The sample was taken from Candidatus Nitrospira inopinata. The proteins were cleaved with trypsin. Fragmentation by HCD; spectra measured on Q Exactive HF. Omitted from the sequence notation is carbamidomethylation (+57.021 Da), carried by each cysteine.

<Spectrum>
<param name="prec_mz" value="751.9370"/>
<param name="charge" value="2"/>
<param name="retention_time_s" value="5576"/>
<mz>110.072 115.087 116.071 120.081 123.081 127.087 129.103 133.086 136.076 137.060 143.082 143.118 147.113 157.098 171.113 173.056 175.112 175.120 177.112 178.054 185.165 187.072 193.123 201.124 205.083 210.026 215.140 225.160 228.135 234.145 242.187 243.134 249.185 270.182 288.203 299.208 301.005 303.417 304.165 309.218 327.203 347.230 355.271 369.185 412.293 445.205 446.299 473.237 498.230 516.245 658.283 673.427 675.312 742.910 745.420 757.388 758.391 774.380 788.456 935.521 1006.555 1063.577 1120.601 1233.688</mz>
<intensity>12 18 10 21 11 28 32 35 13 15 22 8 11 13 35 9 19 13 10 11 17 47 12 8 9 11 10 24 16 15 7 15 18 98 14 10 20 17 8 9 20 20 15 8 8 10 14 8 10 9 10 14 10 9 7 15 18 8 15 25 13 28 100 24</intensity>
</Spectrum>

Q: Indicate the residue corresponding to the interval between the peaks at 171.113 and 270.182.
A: Difference 99.069, in line with valine (V) (residue mass 99.068).

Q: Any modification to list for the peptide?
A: No.

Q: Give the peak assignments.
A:
147.113  y_1+ +K
234.145  y_2+ +S
347.230  y_3+ +L
446.299  y_4+ +V
673.427  y_6+ +NL
788.456  y_7+ +D
935.521  y_8+ +F
1006.555  y_9+ +A
1063.577  y_10+ +G
1120.601  y_11+ +G
1233.688  y_12+ +I
171.113  b_2+ +LG
270.182  b_3+ +V
129.103  y_1-H2O+
143.118  a_2+
242.187  a_3+
228.135  internal IGG
327.203  internal NLV
120.081  Imm-F

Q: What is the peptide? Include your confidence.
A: {"LGVIGGAFDNLVLSK": "99%"}

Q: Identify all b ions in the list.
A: b2 and b3.

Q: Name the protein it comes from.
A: ATP citrate lyase, alpha subunit (aclA, A0A0S4KLD0), residues 149 to 163.

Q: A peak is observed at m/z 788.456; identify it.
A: The signal at m/z 788.456 is annotated y_7+: the last 7 residues (DNLVLSK), charge 1+.

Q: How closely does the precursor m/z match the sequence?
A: Calculated m/z: 751.9325; error: +6.0 ppm.